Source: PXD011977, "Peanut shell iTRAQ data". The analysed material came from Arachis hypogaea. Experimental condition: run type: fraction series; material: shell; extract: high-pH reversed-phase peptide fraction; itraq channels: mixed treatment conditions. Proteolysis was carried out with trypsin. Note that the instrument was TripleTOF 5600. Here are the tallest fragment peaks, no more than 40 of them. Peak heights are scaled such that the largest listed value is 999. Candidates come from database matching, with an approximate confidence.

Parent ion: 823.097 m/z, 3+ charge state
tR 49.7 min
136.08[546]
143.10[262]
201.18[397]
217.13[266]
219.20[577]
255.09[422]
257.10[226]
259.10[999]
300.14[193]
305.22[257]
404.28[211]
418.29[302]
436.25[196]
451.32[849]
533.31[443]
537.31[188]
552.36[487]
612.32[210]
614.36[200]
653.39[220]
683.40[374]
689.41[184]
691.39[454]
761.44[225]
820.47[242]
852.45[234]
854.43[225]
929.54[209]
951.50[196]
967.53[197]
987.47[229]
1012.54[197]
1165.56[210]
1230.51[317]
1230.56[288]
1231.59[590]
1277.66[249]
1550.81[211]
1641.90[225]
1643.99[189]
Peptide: [+304.2054]-FQNITADEAMEFLSDK[+304.2054], probability 0.60; alternatively anything else, probability 0.40
Observed mass: 2466.269 Da
Matched peaks: 451.32 -> y1, 1277.66 -> b9-NH3, 653.39 -> y3